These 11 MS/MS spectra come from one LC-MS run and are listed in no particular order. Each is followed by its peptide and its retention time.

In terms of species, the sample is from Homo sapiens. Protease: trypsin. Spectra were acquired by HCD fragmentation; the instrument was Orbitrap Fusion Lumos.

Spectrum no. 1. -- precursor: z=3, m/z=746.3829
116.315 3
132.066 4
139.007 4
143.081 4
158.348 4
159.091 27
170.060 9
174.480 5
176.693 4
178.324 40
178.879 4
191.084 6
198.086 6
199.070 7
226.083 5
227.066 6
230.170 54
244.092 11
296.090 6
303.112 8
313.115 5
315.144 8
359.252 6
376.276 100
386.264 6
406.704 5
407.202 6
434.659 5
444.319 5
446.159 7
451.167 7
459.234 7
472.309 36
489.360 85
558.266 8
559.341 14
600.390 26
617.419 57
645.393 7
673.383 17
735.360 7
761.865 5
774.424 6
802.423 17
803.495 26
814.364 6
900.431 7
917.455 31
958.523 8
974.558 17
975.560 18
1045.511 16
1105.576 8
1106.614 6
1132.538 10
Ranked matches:
1) NK[TMT6plex]SNEDQSMGNWQIK[TMT6plex] (firm)
Fragment assignments: 376.276 -> y1, 489.360 -> y2, 617.419 -> y3, 230.170 -> intact tag, 472.309 -> b2, 917.455 -> b6, 159.091 -> imm(W), 600.390 -> y3-NH3, 803.495 -> y4, 975.560 -> y6 M+1, 802.423 -> b5, 673.383 -> b4, 974.558 -> y6, 1045.511 -> b7, 559.341 -> b3, 244.092 -> int. NE, 1132.538 -> b8, 303.112 -> int. MGN, 558.266 -> b8-NH3²⁺, 315.144 -> int. WQ, 900.431 -> b6-NH3, 459.234 -> b6²⁺, 359.252 -> y1-NH3, 444.319 -> a2, 226.083 -> int. NE-H2O
Recorded at 42.0 min

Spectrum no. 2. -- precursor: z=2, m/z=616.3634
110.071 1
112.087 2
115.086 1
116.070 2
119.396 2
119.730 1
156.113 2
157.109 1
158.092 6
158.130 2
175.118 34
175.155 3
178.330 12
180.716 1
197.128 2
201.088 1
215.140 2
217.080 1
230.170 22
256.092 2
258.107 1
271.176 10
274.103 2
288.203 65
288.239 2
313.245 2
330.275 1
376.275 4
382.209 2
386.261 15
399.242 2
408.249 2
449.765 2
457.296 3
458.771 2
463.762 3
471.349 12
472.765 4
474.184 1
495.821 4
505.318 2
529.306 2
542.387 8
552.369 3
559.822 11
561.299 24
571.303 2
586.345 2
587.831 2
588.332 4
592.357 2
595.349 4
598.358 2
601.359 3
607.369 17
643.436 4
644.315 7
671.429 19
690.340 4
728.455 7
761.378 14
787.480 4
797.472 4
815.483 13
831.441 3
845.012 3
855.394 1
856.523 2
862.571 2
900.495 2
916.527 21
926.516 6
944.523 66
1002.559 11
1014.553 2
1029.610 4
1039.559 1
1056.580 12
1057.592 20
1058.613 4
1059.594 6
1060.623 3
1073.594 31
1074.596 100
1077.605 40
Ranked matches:
1) LK[TMT6plex]AEGSEIR (firm)
Fragment assignments: 944.523 -> b7, 288.203 -> y2, 175.118 -> y1, 561.299 -> y5, 230.170 -> intact tag, 916.527 -> a7, 671.429 -> b4, 761.378 -> y7, 815.483 -> b6, 471.349 -> b2, 559.822 -> y8²⁺, 271.176 -> y2-NH3, 542.387 -> b3, 728.455 -> b5, 926.516 -> b7-H2O, 158.092 -> y1-NH3, 643.436 -> a4, 472.765 -> b7²⁺, 690.340 -> y6, 797.472 -> b6-H2O, 463.762 -> b7-H2O²⁺, 256.092 -> int. EGS-H2O, 112.087 -> imm(R-NH3), 274.103 -> int. EGS, 529.306 -> b8²⁺, 408.249 -> b6²⁺, 157.109 -> y1-H2O, 258.107 -> int. AEG, 217.080 -> int. SE, 201.088 -> int. AE
Recorded at 20.4 min

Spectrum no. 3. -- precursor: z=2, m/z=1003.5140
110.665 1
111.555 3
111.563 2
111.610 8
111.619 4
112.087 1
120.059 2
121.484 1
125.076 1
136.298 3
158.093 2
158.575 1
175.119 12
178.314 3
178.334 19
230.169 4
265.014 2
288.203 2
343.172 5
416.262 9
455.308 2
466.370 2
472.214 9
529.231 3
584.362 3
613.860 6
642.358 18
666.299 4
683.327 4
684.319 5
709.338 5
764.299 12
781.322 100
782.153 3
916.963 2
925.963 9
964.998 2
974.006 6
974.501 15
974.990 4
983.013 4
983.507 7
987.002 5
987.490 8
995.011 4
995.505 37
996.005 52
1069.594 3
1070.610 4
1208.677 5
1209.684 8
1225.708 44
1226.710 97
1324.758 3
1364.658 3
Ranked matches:
1) RGEEGHDPK[TMT6plex]EPEQLR (firm)
Fragment assignments: 781.322 -> b7, 1225.708 -> y8, 642.358 -> y5, 764.299 -> b7-NH3, 175.119 -> y1, 472.214 -> b4, 416.262 -> y3, 343.172 -> b3, 1208.677 -> y8-NH3, 666.299 -> b6, 995.011 -> precursor-NH3²⁺, 230.169 -> intact tag, 529.231 -> b5, 584.362 -> int. PK[TMT6plex]E, 288.203 -> y2, 158.093 -> y1-NH3, 112.087 -> imm(R-NH3)
Recorded at 19.1 min

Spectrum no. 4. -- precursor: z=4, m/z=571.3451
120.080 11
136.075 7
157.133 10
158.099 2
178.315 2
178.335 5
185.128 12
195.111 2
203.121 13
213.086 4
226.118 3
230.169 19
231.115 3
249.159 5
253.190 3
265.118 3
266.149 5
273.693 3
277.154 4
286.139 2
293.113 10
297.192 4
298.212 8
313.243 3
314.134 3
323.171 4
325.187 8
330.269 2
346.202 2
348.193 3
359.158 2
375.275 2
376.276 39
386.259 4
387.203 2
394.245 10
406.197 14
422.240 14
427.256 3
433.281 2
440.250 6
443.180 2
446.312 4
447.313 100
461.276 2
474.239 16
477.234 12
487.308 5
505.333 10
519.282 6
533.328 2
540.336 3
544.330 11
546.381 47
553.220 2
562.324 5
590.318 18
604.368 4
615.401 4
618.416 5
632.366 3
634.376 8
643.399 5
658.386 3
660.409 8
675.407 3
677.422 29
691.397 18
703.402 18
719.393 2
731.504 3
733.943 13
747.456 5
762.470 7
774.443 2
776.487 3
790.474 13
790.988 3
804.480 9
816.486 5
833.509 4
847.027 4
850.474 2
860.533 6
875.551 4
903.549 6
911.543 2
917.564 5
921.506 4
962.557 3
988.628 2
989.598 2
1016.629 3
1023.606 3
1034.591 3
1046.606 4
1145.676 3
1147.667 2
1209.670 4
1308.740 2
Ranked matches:
1) IAIYELLFK[TMT6plex]EGVMVAK[TMT6plex] (firm)
Fragment assignments: 447.313 -> y2, 546.381 -> y3, 376.276 -> y1, 677.422 -> y4, 230.169 -> intact tag, 590.318 -> b5, 703.402 -> b6, 691.397 -> int. FK[TMT6plex]EG, 406.197 -> int. IYE, 733.943 -> y9²⁺, 203.121 -> int. VM-CO, 185.128 -> b2, 477.234 -> int. AIYE, 544.330 -> int. K[TMT6plex]EG, 120.080 -> imm(F), 293.113 -> int. YE, 157.133 -> a2, 505.333 -> int. FK[TMT6plex], 634.376 -> int. FK[TMT6plex]E, 660.409 -> y8²⁺, 298.212 -> b3, 136.075 -> imm(Y), 519.282 -> int. IYEL, 487.308 -> int. K[TMT6plex]E, 643.399 -> int. K[TMT6plex]EGV, 249.159 -> int. IY-CO, 618.416 -> int. LFK[TMT6plex], 816.486 -> b7, 562.324 -> a5, 747.456 -> int. LFK[TMT6plex]E, 277.154 -> int. IY, 833.509 -> y6, 847.027 -> y11²⁺, 776.487 -> y5, 231.115 -> int. VM, 731.504 -> int. LLFK[TMT6plex], 348.193 -> int. AIY, 962.557 -> y7, 675.407 -> a6, 273.693 -> y3²⁺, 265.118 -> int. YE-CO, 387.203 -> int. GVMV, 461.276 -> b4, 911.543 -> y12²⁺, 433.281 -> a4, 286.139 -> int. EGV
Recorded at 96.2 min

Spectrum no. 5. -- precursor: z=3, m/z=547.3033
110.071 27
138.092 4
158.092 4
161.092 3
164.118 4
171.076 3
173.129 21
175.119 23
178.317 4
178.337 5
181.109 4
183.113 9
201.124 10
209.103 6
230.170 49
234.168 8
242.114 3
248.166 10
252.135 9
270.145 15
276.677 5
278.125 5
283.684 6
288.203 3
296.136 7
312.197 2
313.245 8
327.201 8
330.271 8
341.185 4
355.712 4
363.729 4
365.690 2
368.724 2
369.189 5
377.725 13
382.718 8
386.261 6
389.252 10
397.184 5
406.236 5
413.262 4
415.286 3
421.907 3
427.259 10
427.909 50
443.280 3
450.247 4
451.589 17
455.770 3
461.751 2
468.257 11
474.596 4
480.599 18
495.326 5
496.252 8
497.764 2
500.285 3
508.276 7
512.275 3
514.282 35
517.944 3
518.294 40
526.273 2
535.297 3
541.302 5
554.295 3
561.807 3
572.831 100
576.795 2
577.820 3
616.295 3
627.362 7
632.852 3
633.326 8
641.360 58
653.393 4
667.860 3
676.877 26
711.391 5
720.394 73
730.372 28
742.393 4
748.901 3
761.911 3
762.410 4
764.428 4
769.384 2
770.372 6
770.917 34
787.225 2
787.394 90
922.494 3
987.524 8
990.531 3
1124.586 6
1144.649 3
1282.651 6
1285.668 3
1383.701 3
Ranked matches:
1) VTSAHK[TMT6plex]GPDETLR (firm)
Fragment assignments: 572.831 -> y8²⁺, 787.394 -> y7, 720.394 -> y11²⁺, 641.360 -> y9²⁺, 230.170 -> intact tag, 518.294 -> y4, 514.282 -> y12³⁺, 770.917 -> y12²⁺, 730.372 -> y6, 110.071 -> imm(H), 676.877 -> y10²⁺, 175.119 -> y1, 173.129 -> a2, 480.599 -> y11³⁺, 451.589 -> y10³⁺, 270.145 -> b3-H2O, 468.257 -> a5, 427.259 -> b6²⁺, 389.252 -> y3, 201.124 -> b2, 183.113 -> b2-H2O, 633.326 -> y5, 496.252 -> b5, 296.136 -> int. SAH, 627.362 -> int. K[TMT6plex]GPD, 770.372 -> y7-NH3, 209.103 -> int. AH, 541.302 -> precursor-H2O³⁺, 711.391 -> y11-H2O²⁺, 397.184 -> int. TSAH, 495.326 -> int. HK[TMT6plex], 278.125 -> int. SAH-H2O, 341.185 -> b4-H2O, 158.092 -> y1-NH3, 181.109 -> int. AH-CO, 762.410 -> y12-NH3²⁺, 653.393 -> int. SAHK[TMT6plex], 455.770 -> b7²⁺, 500.285 -> y4-H2O, 632.852 -> y9-NH3²⁺, 616.295 -> y5-NH3, 415.286 -> int. K[TMT6plex]G, 761.911 -> y12-H2O²⁺, 1144.649 -> y8, 288.203 -> y2, 561.807 -> b9²⁺, 769.384 -> y7-H2O, 365.690 -> y6²⁺
Recorded at 19.4 min

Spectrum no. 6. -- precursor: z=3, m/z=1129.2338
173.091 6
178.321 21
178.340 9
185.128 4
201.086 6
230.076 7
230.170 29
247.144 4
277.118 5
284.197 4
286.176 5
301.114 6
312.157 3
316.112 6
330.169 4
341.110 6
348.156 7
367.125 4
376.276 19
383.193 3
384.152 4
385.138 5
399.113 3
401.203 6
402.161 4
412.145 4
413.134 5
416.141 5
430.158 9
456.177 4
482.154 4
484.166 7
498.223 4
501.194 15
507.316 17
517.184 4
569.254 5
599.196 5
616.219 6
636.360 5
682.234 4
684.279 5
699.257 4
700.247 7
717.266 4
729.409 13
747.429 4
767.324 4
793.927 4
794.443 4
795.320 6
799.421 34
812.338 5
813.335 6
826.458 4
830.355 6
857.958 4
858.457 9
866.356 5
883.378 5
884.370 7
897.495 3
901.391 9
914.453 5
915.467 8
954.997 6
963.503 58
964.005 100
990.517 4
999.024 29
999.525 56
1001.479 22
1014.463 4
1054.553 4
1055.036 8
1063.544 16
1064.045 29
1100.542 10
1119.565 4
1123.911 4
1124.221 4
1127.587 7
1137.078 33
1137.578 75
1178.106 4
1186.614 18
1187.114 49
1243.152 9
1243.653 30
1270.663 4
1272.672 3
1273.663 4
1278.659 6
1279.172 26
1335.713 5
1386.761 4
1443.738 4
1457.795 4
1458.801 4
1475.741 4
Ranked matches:
1) AEDNADTLALVFEAPNQEK[TMT6plex]VSDYEMK[TMT6plex] (firm)
Fragment assignments: 964.005 -> y12²⁺ M+1, 1137.578 -> y15²⁺ M+1, 963.503 -> y12²⁺, 999.525 -> y13²⁺ M+1, 1187.114 -> y16²⁺ M+1, 799.421 -> y4, 1137.078 -> y15²⁺, 230.170 -> intact tag, 999.024 -> y13²⁺, 1064.045 -> y14²⁺ M+1, 1001.479 -> y6, 376.276 -> y1, 1186.614 -> y16²⁺, 507.316 -> y2, 1063.544 -> y14²⁺, 501.194 -> b5, 729.409 -> y8²⁺, 1100.542 -> y7, 901.391 -> b9, 1243.152 -> y17²⁺, 430.158 -> b4, 1055.036 -> y14-NH3²⁺, 484.166 -> b5-NH3, 700.247 -> b7-NH3, 230.076 -> int. DN, 348.156 -> int. FEA, 884.370 -> b9-NH3, 301.114 -> int. DNA, 173.091 -> a2, 954.997 -> y12-NH3²⁺, 401.203 -> int. ADTL, 813.335 -> b8-NH3, 201.086 -> b2, 316.112 -> b3, 616.219 -> b6, 1278.659 -> y18²⁺, 830.355 -> b8, 636.360 -> y3, 413.134 -> b4-NH3, 914.453 -> y5, 599.196 -> b6-NH3, 812.338 -> b8-H2O, 277.118 -> int. FE, 416.141 -> int. DNAD, 883.378 -> b9-H2O, 286.176 -> int. TLA, 1178.106 -> y16-NH3²⁺, 412.145 -> b4-H2O, 1458.801 -> y8 M+1, 247.144 -> int. VF, 990.517 -> y13-NH3²⁺, 1014.463 -> b10, 699.257 -> b7-H2O, 1054.553 -> y14-H2O²⁺, 402.161 -> a4, 185.128 -> int. LA, 826.458 -> int. PNQEK[TMT6plex], 1457.795 -> y8, 284.197 -> int. ALV, 793.927 -> y9²⁺, 717.266 -> b7, 857.958 -> y10²⁺
Recorded at 82.1 min

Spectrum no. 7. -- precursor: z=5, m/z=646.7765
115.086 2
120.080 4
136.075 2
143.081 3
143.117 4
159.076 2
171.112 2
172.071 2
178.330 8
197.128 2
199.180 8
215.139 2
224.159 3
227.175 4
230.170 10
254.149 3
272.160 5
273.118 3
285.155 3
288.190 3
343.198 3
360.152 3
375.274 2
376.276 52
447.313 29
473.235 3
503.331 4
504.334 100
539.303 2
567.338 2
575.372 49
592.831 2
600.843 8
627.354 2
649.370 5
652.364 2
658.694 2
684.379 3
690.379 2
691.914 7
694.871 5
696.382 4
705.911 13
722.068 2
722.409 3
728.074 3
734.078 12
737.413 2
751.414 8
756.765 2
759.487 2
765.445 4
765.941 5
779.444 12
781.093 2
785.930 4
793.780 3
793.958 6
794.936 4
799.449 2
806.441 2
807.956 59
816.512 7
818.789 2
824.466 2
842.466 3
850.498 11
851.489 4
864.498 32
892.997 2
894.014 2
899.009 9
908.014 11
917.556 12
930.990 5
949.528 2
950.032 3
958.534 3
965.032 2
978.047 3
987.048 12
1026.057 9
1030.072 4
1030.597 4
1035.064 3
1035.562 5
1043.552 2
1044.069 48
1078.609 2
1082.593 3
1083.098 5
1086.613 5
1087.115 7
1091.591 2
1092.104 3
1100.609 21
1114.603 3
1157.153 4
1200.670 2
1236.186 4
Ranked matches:
1) ILESDRK[TMT6plex]EPLFGISTGNLITGLAAGAK[TMT6plex] (firm)
Fragment assignments: 504.334 -> y3, 807.956 -> b12²⁺, 376.276 -> y1, 575.372 -> y4, 1044.069 -> b17²⁺, 864.498 -> b13²⁺, 447.313 -> y2, 1100.609 -> b18²⁺, 705.911 -> b10²⁺, 734.078 -> b18³⁺, 917.556 -> y8, 987.048 -> b16²⁺, 779.444 -> b11²⁺, 908.014 -> b14²⁺, 230.170 -> intact tag, 899.009 -> b14-H2O²⁺, 600.843 -> b8²⁺, 199.180 -> a2, 816.512 -> y7, 1035.562 -> b17-NH3²⁺, 649.370 -> b9²⁺, 272.160 -> int. ITG, 120.080 -> imm(F), 1236.186 -> b21²⁺, 143.117 -> int. GI-CO, 696.382 -> b17³⁺, 1157.153 -> b19²⁺, 227.175 -> b2, 958.534 -> b15²⁺, 288.190 -> y4²⁺, 254.149 -> int. ITG-H2O, 224.159 -> y2²⁺, 1092.104 -> b18-NH3²⁺, 273.118 -> int. TGN, 285.155 -> int. GNL, 360.152 -> int. STGN, 1035.064 -> b17-H2O²⁺, 143.081 -> int. AA, 343.198 -> int. TGLA, 950.032 -> b15-NH3²⁺, 978.047 -> b16-H2O²⁺, 197.128 -> int. IT-H2O, 215.139 -> int. IT, 759.487 -> y6, 171.112 -> int. GI, 799.449 -> b12-NH3²⁺, 172.071 -> int. GN, 1200.670 -> b8, 159.076 -> int. TG, 824.466 -> b21³⁺, 949.528 -> b15-H2O²⁺, 115.086 -> int. AA-CO
Recorded at 81.8 min

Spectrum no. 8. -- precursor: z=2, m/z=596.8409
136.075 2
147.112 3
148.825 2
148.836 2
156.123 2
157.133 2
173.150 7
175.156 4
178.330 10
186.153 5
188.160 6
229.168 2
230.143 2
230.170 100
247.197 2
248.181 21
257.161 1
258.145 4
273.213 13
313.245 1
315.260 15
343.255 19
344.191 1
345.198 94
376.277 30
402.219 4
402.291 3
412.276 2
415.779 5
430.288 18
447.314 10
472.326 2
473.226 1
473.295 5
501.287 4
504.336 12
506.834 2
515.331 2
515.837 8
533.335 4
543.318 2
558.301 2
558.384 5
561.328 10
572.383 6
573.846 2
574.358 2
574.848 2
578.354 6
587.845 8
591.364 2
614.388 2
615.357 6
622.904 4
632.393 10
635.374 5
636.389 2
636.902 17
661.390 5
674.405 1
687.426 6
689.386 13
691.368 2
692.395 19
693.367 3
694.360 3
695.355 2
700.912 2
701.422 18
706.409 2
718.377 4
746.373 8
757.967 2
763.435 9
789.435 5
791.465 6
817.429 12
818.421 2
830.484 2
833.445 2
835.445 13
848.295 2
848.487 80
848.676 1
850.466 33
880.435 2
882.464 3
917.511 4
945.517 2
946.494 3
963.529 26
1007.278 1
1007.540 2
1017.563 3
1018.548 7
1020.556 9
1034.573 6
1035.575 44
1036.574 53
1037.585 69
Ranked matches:
1) [TMT6plex]-N[Deamidated]GVGGMAK[TMT6plex] (firm)
Fragment assignments: 230.170 -> intact tag, 345.198 -> b1, 848.487 -> y7, 376.277 -> y1, 692.395 -> y5, 430.288 -> y2-NH3, 447.314 -> y2, 561.328 -> y3-NH3, 746.373 -> b6, 578.354 -> y3, 791.465 -> y6, 473.295 -> a3, 635.374 -> y4, 501.287 -> b3, 402.219 -> b2, 718.377 -> a6
Recorded at 34.3 min

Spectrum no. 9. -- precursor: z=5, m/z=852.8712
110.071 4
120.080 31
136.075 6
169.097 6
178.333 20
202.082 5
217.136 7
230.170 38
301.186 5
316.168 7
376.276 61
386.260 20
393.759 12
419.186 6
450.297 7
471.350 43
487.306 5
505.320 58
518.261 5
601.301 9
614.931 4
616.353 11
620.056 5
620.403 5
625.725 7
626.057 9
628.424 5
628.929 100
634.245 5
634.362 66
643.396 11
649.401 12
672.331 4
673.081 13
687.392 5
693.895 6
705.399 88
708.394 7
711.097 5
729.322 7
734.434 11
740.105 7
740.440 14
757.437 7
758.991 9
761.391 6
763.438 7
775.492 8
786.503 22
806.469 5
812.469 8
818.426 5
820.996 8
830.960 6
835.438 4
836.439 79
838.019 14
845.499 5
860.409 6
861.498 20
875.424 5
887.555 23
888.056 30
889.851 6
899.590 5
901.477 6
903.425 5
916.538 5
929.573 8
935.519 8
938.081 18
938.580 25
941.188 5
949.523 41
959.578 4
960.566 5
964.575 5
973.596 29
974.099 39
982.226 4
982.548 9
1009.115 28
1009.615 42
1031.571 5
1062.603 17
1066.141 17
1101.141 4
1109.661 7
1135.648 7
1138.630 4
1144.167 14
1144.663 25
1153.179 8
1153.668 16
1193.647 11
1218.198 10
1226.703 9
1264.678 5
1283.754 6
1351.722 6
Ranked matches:
1) LK[TMT6plex]PAFIK[TMT6plex]PYGTVTAANSSFLTDGASAMLIMAEEK[TMT6plex] (firm)
Fragment assignments: 628.929 -> b7²⁺, 705.399 -> y4, 836.439 -> y5, 634.362 -> y3, 376.276 -> y1, 505.320 -> y2, 471.350 -> b2, 1009.615 -> b15²⁺ M+1, 949.523 -> y6, 974.099 -> b14²⁺ M+1, 230.170 -> intact tag, 120.080 -> imm(F), 888.056 -> b12²⁺ M+1, 973.596 -> b14²⁺, 1009.115 -> b15²⁺, 1144.663 -> b18-NH3²⁺, 938.580 -> b13²⁺ M+1, 887.555 -> b12²⁺, 786.503 -> b5, 938.081 -> b13²⁺, 1066.141 -> b16²⁺, 1062.603 -> y7, 740.440 -> b17³⁺ M+1, 838.019 -> b11²⁺, 1144.167 -> b18-H2O²⁺, 673.081 -> b15³⁺, 649.401 -> b14³⁺, 393.759 -> b5²⁺, 1193.647 -> y8, 616.353 -> y3-H2O, 1218.198 -> b19-NH3²⁺, 758.991 -> b9²⁺, 626.057 -> b13³⁺ M+1, 1226.703 -> b19²⁺, 929.573 -> b13-NH3²⁺, 1153.179 -> b18²⁺, 740.105 -> b17³⁺, 1109.661 -> b17²⁺, 450.297 -> b6²⁺, 625.725 -> b13³⁺, 316.168 -> int. PAF, 136.075 -> imm(Y), 1351.722 -> y10, 169.097 -> int. PA, 518.261 -> int. PYGTV, 711.097 -> b16³⁺, 899.590 -> b6, 818.426 -> y5-H2O, 202.082 -> int. NS, 1264.678 -> y9, 687.392 -> y4-H2O, 487.306 -> y2-H2O, 1101.141 -> b17-NH3²⁺
Recorded at 98.2 min

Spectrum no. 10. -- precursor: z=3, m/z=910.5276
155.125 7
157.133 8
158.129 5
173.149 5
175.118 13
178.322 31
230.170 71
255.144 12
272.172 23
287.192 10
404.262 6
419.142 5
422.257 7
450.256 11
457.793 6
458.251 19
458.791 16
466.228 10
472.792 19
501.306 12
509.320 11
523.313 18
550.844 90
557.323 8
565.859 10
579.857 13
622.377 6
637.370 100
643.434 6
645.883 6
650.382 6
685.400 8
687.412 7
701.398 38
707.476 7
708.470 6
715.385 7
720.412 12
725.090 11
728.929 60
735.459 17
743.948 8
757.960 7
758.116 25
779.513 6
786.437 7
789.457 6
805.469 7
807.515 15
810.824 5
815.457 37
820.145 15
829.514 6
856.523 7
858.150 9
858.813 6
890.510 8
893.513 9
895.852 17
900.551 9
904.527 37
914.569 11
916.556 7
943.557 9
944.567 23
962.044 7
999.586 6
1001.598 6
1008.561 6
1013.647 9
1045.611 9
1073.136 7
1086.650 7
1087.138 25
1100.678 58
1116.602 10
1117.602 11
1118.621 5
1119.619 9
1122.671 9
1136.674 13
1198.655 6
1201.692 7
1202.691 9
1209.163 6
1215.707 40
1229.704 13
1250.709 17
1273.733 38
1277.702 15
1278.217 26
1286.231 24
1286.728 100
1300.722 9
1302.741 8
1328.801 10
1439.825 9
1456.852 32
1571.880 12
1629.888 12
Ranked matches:
1) [TMT6plex]-GYK[TMT6plex]HTLN[Deamidated]QIDSVK[TMT6plex]VWPR (firm)
Fragment assignments: 637.370 -> b7²⁺, 550.844 -> y7²⁺, 230.170 -> intact tag, 728.929 -> y10²⁺, 1100.678 -> y7, 1215.707 -> y8, 1273.733 -> b7, 701.398 -> b8²⁺, 815.457 -> b10²⁺, 904.527 -> precursor-H2O³⁺, 1456.852 -> y10, 1087.138 -> b13²⁺, 272.172 -> y2, 944.567 -> b4, 472.792 -> b4²⁺, 458.251 -> y3, 523.313 -> b5²⁺, 807.515 -> b3, 1229.704 -> b15²⁺, 579.857 -> b6²⁺, 1136.674 -> b14²⁺, 175.118 -> y1, 1629.888 -> b10, 1571.880 -> y11, 720.412 -> y10-NH3²⁺, 255.144 -> y2-NH3, 450.256 -> b2, 914.569 -> y5, 287.192 -> b1, 1328.801 -> y9, 1045.611 -> b5, 893.513 -> y13²⁺, 1439.825 -> y10-NH3, 1013.647 -> y6, 557.323 -> y4, 962.044 -> y14²⁺, 786.437 -> y11²⁺, 422.257 -> a2, 404.262 -> b3²⁺, 457.793 -> y5²⁺, 643.434 -> int. SVK[TMT6plex]V, 779.513 -> a3
Recorded at 56.7 min

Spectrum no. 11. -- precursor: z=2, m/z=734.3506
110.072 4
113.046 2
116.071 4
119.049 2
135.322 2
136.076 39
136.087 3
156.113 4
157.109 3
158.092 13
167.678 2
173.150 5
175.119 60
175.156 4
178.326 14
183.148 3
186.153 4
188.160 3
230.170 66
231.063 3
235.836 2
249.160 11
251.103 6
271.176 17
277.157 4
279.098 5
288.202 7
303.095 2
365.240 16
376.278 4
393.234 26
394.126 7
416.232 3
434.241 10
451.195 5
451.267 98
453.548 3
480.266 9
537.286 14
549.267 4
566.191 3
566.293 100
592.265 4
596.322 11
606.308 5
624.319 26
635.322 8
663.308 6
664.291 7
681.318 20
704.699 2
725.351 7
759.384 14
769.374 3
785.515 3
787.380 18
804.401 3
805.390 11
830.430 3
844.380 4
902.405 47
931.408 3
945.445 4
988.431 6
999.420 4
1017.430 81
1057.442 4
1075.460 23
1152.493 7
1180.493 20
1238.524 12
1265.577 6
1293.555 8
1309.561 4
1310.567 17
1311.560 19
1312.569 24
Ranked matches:
1) [TMT6plex]-YSGSYN[Deamidated]DYLR (firm)
Fragment assignments: 566.293 -> y4, 451.267 -> y3, 1017.430 -> b7, 230.170 -> intact tag, 175.119 -> y1, 902.405 -> b6, 136.076 -> imm(Y), 393.234 -> b1, 624.319 -> b4, 1075.460 -> y9, 1180.493 -> b8, 681.318 -> y5, 787.380 -> b5, 271.176 -> y2-NH3, 365.240 -> a1, 537.286 -> b3, 759.384 -> a5, 158.092 -> y1-NH3, 596.322 -> a4, 434.241 -> y3-NH3, 480.266 -> b2, 288.202 -> y2, 725.351 -> precursor-H2O²⁺, 394.126 -> int. YN[Deamidated]D, 664.291 -> y5-NH3, 988.431 -> y8, 251.103 -> int. SY, 663.308 -> y5-H2O, 606.308 -> b4-H2O, 279.098 -> int. YN[Deamidated], 549.267 -> y4-NH3, 1057.442 -> y9-H2O, 844.380 -> y6, 999.420 -> b7-H2O, 931.408 -> y7, 157.109 -> y1-H2O, 769.374 -> b5-H2O
Recorded at 45.8 min